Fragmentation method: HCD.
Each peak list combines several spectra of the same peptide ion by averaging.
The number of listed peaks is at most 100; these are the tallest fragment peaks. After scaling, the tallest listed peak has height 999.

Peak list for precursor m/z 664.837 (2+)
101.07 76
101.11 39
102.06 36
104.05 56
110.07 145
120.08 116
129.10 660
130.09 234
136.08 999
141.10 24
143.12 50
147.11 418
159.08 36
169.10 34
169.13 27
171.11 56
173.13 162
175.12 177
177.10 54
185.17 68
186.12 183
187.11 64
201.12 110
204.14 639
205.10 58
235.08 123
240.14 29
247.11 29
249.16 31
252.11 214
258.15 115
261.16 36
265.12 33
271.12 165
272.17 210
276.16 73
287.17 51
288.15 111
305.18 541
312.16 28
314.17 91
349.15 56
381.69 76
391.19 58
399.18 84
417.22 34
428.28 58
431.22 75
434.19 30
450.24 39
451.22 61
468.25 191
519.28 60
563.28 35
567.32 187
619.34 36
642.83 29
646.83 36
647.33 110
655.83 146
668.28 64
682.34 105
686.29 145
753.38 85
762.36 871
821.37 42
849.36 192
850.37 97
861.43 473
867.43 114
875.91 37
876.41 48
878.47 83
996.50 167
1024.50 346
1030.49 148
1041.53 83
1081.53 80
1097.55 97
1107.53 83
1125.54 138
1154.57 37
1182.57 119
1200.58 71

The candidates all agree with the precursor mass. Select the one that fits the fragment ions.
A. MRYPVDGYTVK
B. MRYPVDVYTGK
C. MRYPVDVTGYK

The answer is B. How many b and y ions match? 11 for A, 19 for B and 14 for C.

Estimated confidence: secure
What each peak is: 101.11 (imm. K), 104.05 (imm. M), 129.10 (y1-H2O), 130.09 (y1-NH3), 136.08 (imm. Y), 147.11 (y1), 159.08 (internal TG), 186.12 (y2-H2O), 187.11 (y2-NH3), 204.14 (y2), 247.11 (internal YT-H2O), 265.12 (internal YT), 271.12 (b2-NH3), 287.17 (y3-H2O), 288.15 (b2), 305.18 (y3), 312.16 (internal PVD), 314.17 (internal VDV), 381.69 (b6^2), 417.22 (internal RYP), 431.22 (b7^2), 434.19 (b3-NH3), 450.24 (y4-H2O), 451.22 (b3), 468.25 (y4), 563.28 (b9^2), 567.32 (y5), 619.34 (a5), 647.33 (b5), 655.83 (p-H2O^2), 682.34 (y6), 762.36 (b6), 861.43 (b7), 878.47 (y8), 996.50 (a8), 1024.50 (b8), 1041.53 (y9), 1097.55 (a9), 1107.53 (b9-H2O), 1125.54 (b9), 1154.57 (a10), 1182.57 (b10)